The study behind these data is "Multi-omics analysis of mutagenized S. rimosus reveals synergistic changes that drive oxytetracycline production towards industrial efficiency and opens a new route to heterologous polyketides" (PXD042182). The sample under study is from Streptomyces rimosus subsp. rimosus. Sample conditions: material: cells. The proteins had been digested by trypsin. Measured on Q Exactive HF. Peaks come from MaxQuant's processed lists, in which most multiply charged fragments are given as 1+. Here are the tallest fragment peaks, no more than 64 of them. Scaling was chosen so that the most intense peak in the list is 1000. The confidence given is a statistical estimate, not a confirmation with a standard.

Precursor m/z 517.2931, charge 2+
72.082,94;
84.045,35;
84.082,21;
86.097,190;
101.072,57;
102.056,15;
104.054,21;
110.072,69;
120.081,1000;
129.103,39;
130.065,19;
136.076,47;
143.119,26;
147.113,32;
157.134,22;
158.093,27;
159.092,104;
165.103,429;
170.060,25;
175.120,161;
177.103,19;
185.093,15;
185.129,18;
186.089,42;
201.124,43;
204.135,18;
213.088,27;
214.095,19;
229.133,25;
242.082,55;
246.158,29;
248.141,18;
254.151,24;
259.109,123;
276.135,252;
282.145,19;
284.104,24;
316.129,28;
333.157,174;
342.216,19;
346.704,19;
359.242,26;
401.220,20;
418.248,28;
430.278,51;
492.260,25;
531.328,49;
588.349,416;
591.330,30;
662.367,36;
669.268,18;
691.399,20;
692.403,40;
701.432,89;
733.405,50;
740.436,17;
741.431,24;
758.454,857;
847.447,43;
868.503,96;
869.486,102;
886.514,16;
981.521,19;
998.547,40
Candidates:
1) FQGIGTALAR - firm, 99%
Modified residues: none; Molecular formula: C46H76N14O13; Calculated mass: 1032.5716 Da; Precursor mass error: +0.0 ppm; Matched intensity: 71%; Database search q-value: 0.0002; Organism: Streptomyces rimosus; Precursor neutral mass: 1032.572 Da
Identified fragments: 84.045 immonium Q-NH3, 86.097 immonium L/I, 101.072 immonium Q, 120.081 immonium F, 157.134 internal-AL-CO, 158.093 y1-NH3, 175.120 y1, 185.129 internal-AL, 186.089 internal-QG, 229.133 y2-NH3, 246.158 y2, 248.141 a2, 259.109 b2-NH3, 276.135 b2, 316.129 b3-NH3, 333.157 b3, 342.216 y3-NH3, 359.242 y3, 430.278 y4, 531.328 y5, 588.349 y6, 701.432 y7, 741.431 y8-NH3, 758.454 y8, 868.503 y9-H2O, 869.486 y9-NH3, 886.514 y9